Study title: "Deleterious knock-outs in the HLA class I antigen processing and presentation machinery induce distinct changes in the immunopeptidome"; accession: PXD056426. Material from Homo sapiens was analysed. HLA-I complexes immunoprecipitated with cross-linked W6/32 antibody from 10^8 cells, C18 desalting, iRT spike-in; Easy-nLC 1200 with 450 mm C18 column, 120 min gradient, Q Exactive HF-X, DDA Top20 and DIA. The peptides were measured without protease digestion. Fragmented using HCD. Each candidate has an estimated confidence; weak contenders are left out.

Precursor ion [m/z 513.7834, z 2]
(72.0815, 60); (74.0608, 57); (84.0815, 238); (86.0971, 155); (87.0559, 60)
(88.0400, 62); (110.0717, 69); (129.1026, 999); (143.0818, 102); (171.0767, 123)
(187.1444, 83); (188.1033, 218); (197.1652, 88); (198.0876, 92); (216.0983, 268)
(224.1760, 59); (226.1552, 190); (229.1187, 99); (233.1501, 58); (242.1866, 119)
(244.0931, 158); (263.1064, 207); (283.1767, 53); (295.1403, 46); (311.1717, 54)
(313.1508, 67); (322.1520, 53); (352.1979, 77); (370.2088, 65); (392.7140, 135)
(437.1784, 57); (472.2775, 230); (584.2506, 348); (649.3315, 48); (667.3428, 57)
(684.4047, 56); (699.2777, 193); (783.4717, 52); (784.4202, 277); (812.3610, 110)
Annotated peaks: 233.1501 [y2]; 370.2088 [y3]; 684.4047 [y6]; 783.4717 [y7]; 244.0931 [b2]; 352.1979 [y3-H2O]; 87.0559 [a1]; 216.0983 [a2]; 72.0815 [imm(V)]; 74.0608 [imm(T)]; 84.0815 [imm(K-NH3)]; 86.0971 [imm(L/I)]; 110.0717 [imm(H)]
ID: NEVSVKHTL
P(correct): 0.98
Not ruled out: none
Elemental formula: C44H75N13O15
Precursor mass error: +1.6 ppm
Explained intensity: 25%
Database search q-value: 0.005
Organism: Homo sapiens